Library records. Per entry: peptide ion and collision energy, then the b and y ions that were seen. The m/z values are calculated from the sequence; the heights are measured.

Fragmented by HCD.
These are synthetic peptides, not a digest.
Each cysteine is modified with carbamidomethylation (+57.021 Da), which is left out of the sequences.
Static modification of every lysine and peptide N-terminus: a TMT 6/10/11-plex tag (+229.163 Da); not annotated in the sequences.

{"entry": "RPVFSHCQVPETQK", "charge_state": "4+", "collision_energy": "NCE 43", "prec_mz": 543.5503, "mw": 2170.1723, "peaks": [[193.6393, 2, "b1(2+)"], [252.6708, 1, "y2(2+)"], [303.1946, 5, "y3(2+)"], [318.5221, 10, "b6(3+)"], [365.2341, 5, "b4(2+)"], [371.8657, 10, "b7(3+)"], [376.2757, 61, "y1"], [386.2713, 10, "b1"], [408.7501, 30, "b5(2+)"], [414.5519, 15, "b8(3+)"], [416.2423, 6, "y5(2+)"], [477.2796, 100, "b6(2+)"], [504.3343, 31, "y2"], [557.2949, 37, "b7(2+)"], [582.3925, 2, "b3"], [605.3820, 48, "y3"], [621.3242, 27, "b8(2+)"], [670.8584, 2, "b9(2+)"], [729.4609, 4, "b4"], [734.4246, 16, "y4"], [816.4929, 14, "b5"], [831.4774, 36, "y5"], [953.5519, 5, "b6"]]}

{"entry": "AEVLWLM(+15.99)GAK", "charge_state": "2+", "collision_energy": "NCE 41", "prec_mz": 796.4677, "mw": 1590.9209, "peaks": [[301.2073, 25, "b1"], [376.2757, 27, "y1"], [430.2499, 100, "b2"], [447.3128, 10, "y2"], [504.3343, 32, "y3"], [529.3184, 79, "b3"], [642.4024, 83, "b4"], [651.3697, 3, "y4"], [828.4817, 30, "b5"], [941.5658, 13, "b6"], [950.5331, 1, "y6"]]}

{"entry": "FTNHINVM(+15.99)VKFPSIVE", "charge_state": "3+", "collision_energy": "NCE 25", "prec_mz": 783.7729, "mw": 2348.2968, "peaks": [[148.0604, 11, "y1"], [247.1288, 22, "y2"], [365.1977, 67, "b4(2+)"], [421.7397, 56, "b5(2+)"], [478.7612, 100, "b6(2+)"], [528.2954, 67, "b7(2+)"], [544.2977, 56, "y5"], [601.8131, 67, "b8(2+)"], [651.3473, 67, "b9(2+)"], [691.3661, 33, "y6"], [697.4017, 11, "y10(2+)"], [729.3881, 56, "b4"], [829.9763, 100, "b10(2+)"], [842.4722, 22, "b5"], [903.5105, 100, "b11(2+)"], [1048.6240, 33, "y7"], [1052.0948, 11, "b14(2+)"], [1147.6924, 11, "y8"]]}

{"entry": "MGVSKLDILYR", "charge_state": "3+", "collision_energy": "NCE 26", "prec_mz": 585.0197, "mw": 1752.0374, "peaks": [[175.1190, 18, "y1"], [338.1823, 1, "y2"], [361.2107, 4, "b1"], [451.2664, 1, "y3"], [481.2989, 3, "b5(2+)"], [517.3006, 2, "b3"], [537.8409, 3, "b6(2+)"], [564.3504, 45, "y4"], [575.3633, 4, "y7(2+)"], [595.3544, 100, "b7(2+)"], [618.8793, 4, "y8(2+)"], [651.8964, 15, "b8(2+)"], [668.4135, 2, "y9(2+)"], [679.3774, 1, "y5"], [696.9243, 9, "y10(2+)"], [708.4385, 26, "b9(2+)"], [789.9701, 22, "b10(2+)"]]}

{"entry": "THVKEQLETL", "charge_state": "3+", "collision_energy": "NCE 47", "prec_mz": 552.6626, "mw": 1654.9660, "peaks": [[132.1019, 25, "y1"], [233.1496, 22, "y2"], [234.6420, 29, "b2(2+)"], [284.1762, 8, "b3(2+)"], [331.2179, 34, "b1"], [462.8052, 31, "b4(2+)"], [468.2768, 100, "b2"], [527.3265, 46, "b5(2+)"], [567.3452, 13, "b3"], [591.3558, 28, "b6(2+)"], [647.8978, 2, "b7(2+)"], [712.4191, 1, "b8(2+)"]]}

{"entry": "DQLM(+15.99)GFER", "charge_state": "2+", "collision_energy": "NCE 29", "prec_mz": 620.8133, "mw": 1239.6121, "peaks": [[175.1190, 100, "y1"], [304.1616, 5, "y2"], [345.1971, 64, "b1"], [473.2557, 30, "b2"], [508.2514, 17, "y4"], [586.3398, 40, "b3"], [655.2868, 3, "y5"], [733.3752, 15, "b4"], [768.3709, 4, "y6"], [790.3967, 18, "b5"], [896.4294, 13, "y7"], [937.4651, 11, "b6"], [1066.5077, 15, "b7"]]}

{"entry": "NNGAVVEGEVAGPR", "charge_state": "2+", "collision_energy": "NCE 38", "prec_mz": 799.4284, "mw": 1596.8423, "peaks": [[175.1190, 29, "y1"], [272.1717, 10, "y2"], [329.1932, 12, "y3"], [344.2131, 40, "b1"], [400.2303, 18, "y4"], [458.2561, 31, "b2"], [499.2987, 38, "y5"], [515.2775, 18, "b3"], [586.3146, 56, "b4"], [685.3831, 100, "b5"], [784.4515, 37, "b6"], [814.4053, 17, "y8"], [913.4941, 44, "b7"], [970.5155, 8, "b8"], [1012.5422, 10, "y10"], [1099.5581, 30, "b9"], [1140.6007, 22, "y12"], [1254.6437, 16, "y13"], [1269.6637, 11, "b11"]]}

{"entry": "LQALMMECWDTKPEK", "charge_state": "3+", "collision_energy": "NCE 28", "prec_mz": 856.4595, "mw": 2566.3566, "peaks": [[343.2543, 16, "b1"], [376.2757, 11, "y1"], [471.3128, 10, "b2"], [480.3181, 8, "y4(2+)"], [530.8420, 100, "y5(2+)"], [542.3500, 8, "b3"], [588.3555, 6, "y6(2+)"], [602.3711, 36, "y3"], [655.4340, 8, "b4"], [681.3951, 5, "y7(2+)"], [761.4104, 9, "y8(2+)"], [786.4745, 6, "b5"], [825.9317, 6, "y9(2+)"], [891.4520, 5, "y10(2+)"], [956.9722, 6, "y11(2+)"], [959.6290, 1, "y4"], [983.5037, 21, "b12(2+)"], [1013.5142, 5, "y12(2+)"], [1046.5576, 4, "b7"], [1049.0328, 5, "y13(2+)"], [1096.5514, 3, "b14(2+)"], [1507.6945, 4, "b10"]]}

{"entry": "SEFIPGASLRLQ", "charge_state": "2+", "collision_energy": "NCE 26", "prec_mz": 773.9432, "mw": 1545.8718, "peaks": [[147.0764, 3, "y1"], [260.1605, 3, "y2"], [317.2022, 9, "b1"], [416.2616, 2, "y3"], [446.2448, 23, "b2"], [529.3456, 2, "y4"], [593.3132, 30, "b3"], [616.3777, 3, "y5"], [644.3666, 32, "b10(2+)"], [687.4148, 6, "y6"], [700.9086, 34, "b11(2+)"], [706.3973, 100, "b4"], [744.4363, 7, "y7"], [803.4501, 1, "b5"], [841.4890, 98, "y8"], [860.4716, 1, "b6"], [931.5087, 5, "b7"], [954.5731, 10, "y9"], [1018.5406, 3, "b8"], [1101.6415, 16, "y10"], [1131.6248, 3, "b9"], [1230.6841, 7, "y11"]]}